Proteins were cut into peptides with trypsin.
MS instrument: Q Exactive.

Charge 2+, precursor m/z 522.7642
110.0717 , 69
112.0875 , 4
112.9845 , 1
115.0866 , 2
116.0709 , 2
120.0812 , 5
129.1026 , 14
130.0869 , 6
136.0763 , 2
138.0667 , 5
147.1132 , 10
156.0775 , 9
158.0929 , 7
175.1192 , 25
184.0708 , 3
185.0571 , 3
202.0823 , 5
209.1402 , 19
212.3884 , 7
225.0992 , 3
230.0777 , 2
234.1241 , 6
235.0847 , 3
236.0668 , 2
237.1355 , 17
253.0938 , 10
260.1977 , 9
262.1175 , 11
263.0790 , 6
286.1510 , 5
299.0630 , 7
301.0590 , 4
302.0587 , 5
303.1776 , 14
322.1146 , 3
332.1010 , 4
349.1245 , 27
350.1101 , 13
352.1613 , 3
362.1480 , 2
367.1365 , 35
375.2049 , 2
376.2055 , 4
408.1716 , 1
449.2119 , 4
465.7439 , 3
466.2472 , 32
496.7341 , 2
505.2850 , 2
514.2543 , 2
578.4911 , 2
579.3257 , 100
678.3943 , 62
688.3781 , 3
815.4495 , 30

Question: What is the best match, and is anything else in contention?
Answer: NDHVLYGAR 99%

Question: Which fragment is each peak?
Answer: {"y5": 579.3257, "Imm-H": 110.0717, "y6": 678.3943, "b3": 367.1365, "y7": 815.4495, "b3-H2O": 349.1245, "y1": 175.1192, "internal HV-CO": 209.1402, "internal HV": 237.1355, "y3": 303.1776, "b3-NH3": 350.1101, "internal DH": 253.0938, "y1-NH3": 158.0929, "y3-NH3": 286.1510, "a2": 202.0823, "Imm-R-NH3": 112.0875, "y4-NH3": 449.2119, "internal DH-CO": 225.0992, "y8²⁺": 465.7439, "internal DHV": 352.1613, "b2": 230.0777, "precursor-NH3²⁺": 514.2543, "Imm-Y": 136.0763}

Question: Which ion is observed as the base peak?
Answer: That peak, m/z 579.3257, is y5: the last 5 residues (LYGAR), charge 1+.